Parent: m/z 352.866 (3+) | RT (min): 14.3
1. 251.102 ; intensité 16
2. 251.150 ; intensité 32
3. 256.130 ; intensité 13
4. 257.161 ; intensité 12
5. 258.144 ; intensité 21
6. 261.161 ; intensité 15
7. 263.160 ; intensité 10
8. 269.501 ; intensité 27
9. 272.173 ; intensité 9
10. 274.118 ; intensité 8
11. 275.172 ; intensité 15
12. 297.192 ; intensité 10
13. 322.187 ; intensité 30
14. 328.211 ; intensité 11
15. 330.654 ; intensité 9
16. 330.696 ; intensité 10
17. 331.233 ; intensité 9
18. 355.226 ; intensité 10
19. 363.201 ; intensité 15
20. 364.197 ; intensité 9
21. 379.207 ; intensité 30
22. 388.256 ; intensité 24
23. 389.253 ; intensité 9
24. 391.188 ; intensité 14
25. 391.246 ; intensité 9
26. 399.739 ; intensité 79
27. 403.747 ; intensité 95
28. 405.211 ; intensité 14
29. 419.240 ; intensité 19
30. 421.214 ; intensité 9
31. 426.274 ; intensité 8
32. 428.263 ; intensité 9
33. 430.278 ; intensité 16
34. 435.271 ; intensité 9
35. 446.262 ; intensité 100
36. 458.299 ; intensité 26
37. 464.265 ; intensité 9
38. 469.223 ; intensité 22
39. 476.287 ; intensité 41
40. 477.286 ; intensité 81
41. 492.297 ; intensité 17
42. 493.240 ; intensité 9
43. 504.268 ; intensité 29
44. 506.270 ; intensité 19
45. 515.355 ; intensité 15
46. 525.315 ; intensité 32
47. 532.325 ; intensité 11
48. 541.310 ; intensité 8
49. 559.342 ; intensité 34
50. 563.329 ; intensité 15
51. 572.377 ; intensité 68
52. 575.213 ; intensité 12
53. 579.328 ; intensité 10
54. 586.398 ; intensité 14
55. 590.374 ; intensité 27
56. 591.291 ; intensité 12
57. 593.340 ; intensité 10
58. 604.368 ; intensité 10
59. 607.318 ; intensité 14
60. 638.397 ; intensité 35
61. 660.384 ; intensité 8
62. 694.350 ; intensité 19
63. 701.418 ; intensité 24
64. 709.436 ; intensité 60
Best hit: YSPALHLQK (very strong, 99%)
Modified residues: none; Molecular formula: C49H77N13O13; Bond coverage: 6 of 8; Precursor neutral mass: 1055.576 Da; Order not shown by the fragments: Y1-S2, Q8-K9
Ions assigned: 275.172 y2, 388.256 y3, 525.315 y4, 263.160 y4(2+), 638.397 y5, 709.436 y6, 355.226 y6(2+), 403.747 y7(2+), 269.501 y7(3+), 251.102 b2, 257.161 y2-H2O, 258.144 y2-NH3, 256.130 int. SPA, 322.187 int. ALH, 379.207 int. HLQ, 419.240 int. PALH, 435.271 int. ALHL, 532.325 int. PALHL, 660.384 int. PALHLQ

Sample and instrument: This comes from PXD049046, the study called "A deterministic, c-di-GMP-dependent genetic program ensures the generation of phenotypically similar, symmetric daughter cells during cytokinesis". The sample originates from Myxococcus xanthus. Recorded for this sample: material: cells; treatment: biotin 100 µM and cephalexin 35 µg/ml; time: 4 h; medium: 1% CTT liquid medium; extract: streptavidin enrichment of biotinylated proteins, on-bead tryptic digest. Proteins were digested with trypsin. Fragmentation by HCD; spectra measured on Orbitrap Exploris 480.